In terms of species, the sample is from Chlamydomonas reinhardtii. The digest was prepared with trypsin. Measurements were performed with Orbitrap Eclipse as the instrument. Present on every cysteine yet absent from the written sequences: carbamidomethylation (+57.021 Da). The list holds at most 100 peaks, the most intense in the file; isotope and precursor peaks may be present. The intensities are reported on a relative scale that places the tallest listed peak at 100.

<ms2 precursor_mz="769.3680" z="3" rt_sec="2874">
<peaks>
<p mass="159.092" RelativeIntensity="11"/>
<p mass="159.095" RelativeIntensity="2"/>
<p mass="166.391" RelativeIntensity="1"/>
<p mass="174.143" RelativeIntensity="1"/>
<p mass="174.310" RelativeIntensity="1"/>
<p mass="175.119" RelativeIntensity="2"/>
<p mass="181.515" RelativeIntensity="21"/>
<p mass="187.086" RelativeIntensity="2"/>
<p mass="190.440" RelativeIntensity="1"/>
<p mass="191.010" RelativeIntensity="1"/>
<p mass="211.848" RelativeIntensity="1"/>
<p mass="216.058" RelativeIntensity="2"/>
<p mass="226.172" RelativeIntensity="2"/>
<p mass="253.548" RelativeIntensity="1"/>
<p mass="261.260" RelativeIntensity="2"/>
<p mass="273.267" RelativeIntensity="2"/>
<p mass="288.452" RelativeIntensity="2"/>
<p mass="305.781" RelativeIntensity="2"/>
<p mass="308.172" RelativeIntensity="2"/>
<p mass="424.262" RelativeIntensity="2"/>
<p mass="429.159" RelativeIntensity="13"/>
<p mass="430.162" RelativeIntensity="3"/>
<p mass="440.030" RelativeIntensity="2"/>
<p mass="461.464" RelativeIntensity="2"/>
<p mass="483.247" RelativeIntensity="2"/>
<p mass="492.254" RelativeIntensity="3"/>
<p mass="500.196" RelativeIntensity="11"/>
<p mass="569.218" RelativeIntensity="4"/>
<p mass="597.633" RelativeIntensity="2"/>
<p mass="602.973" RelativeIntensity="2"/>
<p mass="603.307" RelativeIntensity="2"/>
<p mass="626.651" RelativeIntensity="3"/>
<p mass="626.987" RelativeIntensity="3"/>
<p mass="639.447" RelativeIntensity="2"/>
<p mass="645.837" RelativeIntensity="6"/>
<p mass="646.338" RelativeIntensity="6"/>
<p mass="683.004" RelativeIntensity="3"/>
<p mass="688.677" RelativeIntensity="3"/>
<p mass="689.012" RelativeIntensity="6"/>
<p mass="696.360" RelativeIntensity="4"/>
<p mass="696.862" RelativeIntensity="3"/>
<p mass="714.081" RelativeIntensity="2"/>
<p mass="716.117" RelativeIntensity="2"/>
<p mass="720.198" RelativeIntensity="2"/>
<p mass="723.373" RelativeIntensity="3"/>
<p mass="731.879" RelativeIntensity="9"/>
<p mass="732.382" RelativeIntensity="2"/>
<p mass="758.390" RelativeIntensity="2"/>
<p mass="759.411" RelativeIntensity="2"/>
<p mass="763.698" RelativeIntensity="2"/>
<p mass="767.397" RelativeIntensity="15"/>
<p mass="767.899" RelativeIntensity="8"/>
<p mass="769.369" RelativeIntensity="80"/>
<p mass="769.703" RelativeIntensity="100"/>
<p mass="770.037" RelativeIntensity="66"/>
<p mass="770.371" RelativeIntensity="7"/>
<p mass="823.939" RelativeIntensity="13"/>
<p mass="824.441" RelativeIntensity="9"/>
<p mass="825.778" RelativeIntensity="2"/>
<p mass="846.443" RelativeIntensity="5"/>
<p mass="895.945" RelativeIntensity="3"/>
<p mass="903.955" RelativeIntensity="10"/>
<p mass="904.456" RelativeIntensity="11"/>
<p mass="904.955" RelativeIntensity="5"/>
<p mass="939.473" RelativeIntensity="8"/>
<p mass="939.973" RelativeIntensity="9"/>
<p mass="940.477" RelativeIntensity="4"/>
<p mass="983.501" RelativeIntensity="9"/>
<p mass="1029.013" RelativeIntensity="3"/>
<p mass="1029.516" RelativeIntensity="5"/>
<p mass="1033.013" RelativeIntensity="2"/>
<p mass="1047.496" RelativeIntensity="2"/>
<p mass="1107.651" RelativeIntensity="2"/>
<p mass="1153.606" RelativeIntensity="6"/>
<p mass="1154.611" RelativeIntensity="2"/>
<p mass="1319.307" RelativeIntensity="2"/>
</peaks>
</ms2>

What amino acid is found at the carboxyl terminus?
The residue is arginine (R).

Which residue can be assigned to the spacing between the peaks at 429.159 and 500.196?
The gap comes to 71.037. The residue that fits is alanine (A), residue mass 71.037.

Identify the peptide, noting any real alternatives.
(-17.03)-QMWACLAATHGIHSSQAVQAR
Confidence in the match: 0.99

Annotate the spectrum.
precursor+++ 13C 769.703
precursor+++ 769.369
precursor+++ 13C2 770.037
y15++ 767.397
y16++ 823.939
b3+ 429.159
immonium W 159.092
b4+ 500.196
y17++ 13C 904.456
y17++ 903.955
y14++ 731.879
y9+ 983.501
y18++ 13C 939.973
y16++ 13C 824.441
y15++ 13C 767.899
y18++ 939.473
precursor+++ 13C3 770.371
y11+ 1153.606
y19+++ 13C 689.012
y12++ 13C 646.338
y12++ 645.837
y17++ 13C2 904.955
y8+ 846.443
y13++ 696.360
y18++ 13C2 940.477
b3+ 13C 430.162
y9++ 492.254
y18+++ 626.651
y13++ 13C 696.862
y19+++ 688.677
y18+++ 13C 626.987
precursor-NH3+++ 763.698
y11+ 13C 1154.611
y1+ 175.119
int HGI 308.172
y15-H2O++ 758.390
y9-H2O++ 483.247
y14++ 13C 732.382
y7+ 759.411